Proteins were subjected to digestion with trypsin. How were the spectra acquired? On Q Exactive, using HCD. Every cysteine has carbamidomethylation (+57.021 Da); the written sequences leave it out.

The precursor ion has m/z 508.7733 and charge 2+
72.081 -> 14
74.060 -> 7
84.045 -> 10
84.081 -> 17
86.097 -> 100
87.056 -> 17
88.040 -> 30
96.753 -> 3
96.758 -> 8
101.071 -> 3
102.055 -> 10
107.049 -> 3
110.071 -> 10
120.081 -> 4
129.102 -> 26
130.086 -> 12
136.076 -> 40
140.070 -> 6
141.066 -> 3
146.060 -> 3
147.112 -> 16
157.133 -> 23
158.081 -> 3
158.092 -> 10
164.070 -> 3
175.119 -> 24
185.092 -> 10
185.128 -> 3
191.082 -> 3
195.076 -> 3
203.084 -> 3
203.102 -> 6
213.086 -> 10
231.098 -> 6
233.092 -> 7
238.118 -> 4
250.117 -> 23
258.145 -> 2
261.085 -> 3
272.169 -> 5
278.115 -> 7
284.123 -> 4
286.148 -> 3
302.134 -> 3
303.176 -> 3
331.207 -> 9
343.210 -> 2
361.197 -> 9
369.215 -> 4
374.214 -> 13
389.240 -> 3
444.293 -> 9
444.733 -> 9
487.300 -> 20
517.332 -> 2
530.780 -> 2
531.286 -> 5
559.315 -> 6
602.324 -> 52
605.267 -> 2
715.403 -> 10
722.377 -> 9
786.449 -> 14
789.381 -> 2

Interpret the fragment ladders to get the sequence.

The precursor is at m/z 508.7733, its charge is 2+, and its neutral mass is 1015.532 Da.

The y series is read from the C-terminus and starts from water plus a proton (19.018):
y1 175.119: +156.101 = R
y2 303.176: +128.057 = Q
y3 374.214: +71.038 = A
y4 487.300: +113.086 = L/I
y5 602.324: +115.024 = D
y6 715.403: +113.079 = L/I
y7 786.449: +71.046 = A
Delta mass, final y ion to intact peptide (MH+): 230.09 = a gap that may be E + T, or M + V (this step gives no order)

b ladder, read from the N-terminal end, beginning with a proton (1.007):
b2 231.098: +230.091 = a gap that may be E + T, or M + V (this step gives no order)
b3 302.134: +71.036 = A

These singly charged ions give only part of the sequence: {230.091}ALDLAQR. Mass does not tell L from I, so L stands for either.

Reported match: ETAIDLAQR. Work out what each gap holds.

230.091 Da is ET, whose residues add up to 230.090.
The peptide's calculated mass is 1015.530 Da.

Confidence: 99%
Ion assignments:
175.119 → y1
303.176 → y2
374.214 → y3
487.300 → y4
602.324 → y5
715.403 → y6
786.449 → y7
231.098 → b2
302.134 → b3
158.092 → y1-NH3
286.148 → y2-NH3
213.086 → b2-H2O
284.123 → b3-H2O
102.055 → a1
203.102 → a2
157.133 → int. AI-CO
185.128 → int. AI
74.060 → imm(T)
84.045 → imm(E-H2O)
86.097 → imm(L/I)
88.040 → imm(D)
101.071 → imm(Q)